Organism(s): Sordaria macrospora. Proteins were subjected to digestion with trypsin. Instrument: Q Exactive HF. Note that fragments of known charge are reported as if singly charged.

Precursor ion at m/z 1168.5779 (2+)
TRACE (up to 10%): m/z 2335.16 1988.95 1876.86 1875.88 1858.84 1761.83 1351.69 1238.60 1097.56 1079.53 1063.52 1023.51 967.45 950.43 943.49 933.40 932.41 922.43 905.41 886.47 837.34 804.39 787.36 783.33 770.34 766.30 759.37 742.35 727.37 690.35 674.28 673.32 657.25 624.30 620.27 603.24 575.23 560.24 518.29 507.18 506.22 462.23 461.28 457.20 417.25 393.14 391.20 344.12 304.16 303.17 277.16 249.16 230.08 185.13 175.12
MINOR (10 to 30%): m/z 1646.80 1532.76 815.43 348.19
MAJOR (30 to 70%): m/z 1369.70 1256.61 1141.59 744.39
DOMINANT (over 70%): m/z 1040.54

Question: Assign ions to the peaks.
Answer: 1040.54 = y10, 744.39 = y6, 1141.59 = y11, 1256.61 = y12, 1369.70 = y13, 815.43 = y7, 348.19 = b3, 1532.76 = y14, 1646.80 = y15, 1761.83 = y16, 518.29 = y4, 950.43 = b8-NH3, 943.49 = y9, 1875.88 = y17, 967.45 = b8, 787.36 = b7-NH3, 175.12 = y1, 1238.60 = y12-H2O, 506.22 = int YLND, 304.16 = y2, 277.16 = int LY, 886.47 = y8, 185.13 = b2, 249.16 = int LY-CO, 391.20 = int YLN, 1023.51 = y10-NH3, 1063.52 = b9-NH3, 461.28 = b4, 673.32 = b6-NH3, 804.39 = b7, 690.35 = b6, 1351.69 = y13-H2O, 727.37 = y6-NH3, 1988.95 = y18, 230.08 = int ND, 1858.84 = y17-NH3, 344.12 = int NDN, 457.20 = int LNDN, 393.14 = int DNY

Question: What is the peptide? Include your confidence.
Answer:
* ALYLNDNYLDTPGAAPETIER (prob. 0.99)

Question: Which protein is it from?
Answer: Rab GDP dissociation inhibitor (SMACR_01701, A0A8S9A132), residues 200 to 220.

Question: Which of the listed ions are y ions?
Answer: y1, y2, y4, y6, y7, y8, y9, y10, y11, y12, y13, y14, y15, y16, y17 and y18.

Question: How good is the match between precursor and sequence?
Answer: Expected m/z 1168.5739; deviation +3.4 ppm.

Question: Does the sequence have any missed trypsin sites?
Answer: No, none.